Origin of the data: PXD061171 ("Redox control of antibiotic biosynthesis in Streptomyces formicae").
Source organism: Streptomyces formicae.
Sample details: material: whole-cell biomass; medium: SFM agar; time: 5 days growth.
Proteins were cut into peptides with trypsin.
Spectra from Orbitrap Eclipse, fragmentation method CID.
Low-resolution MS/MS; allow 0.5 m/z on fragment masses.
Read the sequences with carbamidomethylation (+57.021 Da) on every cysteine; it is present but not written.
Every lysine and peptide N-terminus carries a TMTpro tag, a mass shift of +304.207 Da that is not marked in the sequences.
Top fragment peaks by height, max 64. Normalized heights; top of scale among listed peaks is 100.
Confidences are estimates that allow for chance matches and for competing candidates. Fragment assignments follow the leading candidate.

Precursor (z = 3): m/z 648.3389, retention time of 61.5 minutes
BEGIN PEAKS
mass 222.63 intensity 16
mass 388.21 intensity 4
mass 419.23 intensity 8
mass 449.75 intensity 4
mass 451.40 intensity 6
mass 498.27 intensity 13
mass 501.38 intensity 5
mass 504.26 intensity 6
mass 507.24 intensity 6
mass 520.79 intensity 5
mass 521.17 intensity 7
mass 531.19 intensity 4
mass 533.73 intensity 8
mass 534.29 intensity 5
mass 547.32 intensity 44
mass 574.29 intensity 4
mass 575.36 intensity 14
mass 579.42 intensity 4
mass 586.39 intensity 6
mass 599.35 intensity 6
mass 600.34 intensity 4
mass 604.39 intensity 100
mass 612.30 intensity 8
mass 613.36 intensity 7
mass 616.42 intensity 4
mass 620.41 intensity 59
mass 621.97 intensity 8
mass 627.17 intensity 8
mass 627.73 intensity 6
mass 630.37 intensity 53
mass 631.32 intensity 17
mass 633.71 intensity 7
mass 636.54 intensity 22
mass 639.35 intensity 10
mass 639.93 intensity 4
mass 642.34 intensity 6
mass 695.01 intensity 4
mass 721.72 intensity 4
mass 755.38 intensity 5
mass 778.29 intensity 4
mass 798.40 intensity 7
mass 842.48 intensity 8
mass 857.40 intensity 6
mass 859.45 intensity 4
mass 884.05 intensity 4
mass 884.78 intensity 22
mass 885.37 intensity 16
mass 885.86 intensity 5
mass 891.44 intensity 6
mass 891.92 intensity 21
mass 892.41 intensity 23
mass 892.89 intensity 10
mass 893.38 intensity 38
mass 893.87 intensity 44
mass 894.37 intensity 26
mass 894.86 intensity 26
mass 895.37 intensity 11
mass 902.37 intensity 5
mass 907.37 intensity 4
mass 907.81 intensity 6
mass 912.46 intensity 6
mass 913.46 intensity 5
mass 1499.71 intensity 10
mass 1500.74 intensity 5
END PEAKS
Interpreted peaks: 222.63: y3^2, 533.73: b7-H2O^2, 586.39: b8^2, 599.35: y5-NH3, 612.30: b3, 616.42: y5, 755.38: y7-NH3, 798.40: b4, 842.48: y8-NH3, 859.45: y8, 884.78: b14^2, 912.46: b5, 1499.71: b12, 1500.74: b12 M+1
Top hit: YGSWNTASGVGDLRR (confidence 0.90)
Chemical formula: C78[13C]7H132N24[15N]2O26
Monoisotopic mass: 1941.9982 Da
Mass error: -1.7 ppm
Explained intensity: 14%
Protein match: D-alanyl-D-alanine carboxypeptidase (KY5_2767c, A0A291Q8H2)
Residues: 62-76
Protein's organism: Streptomyces formicae
Measured neutral mass: 1941.995 Da
Stretches of unproven order: Y1-S3, T6-A7, G9-V10, G11-D12, L13-R14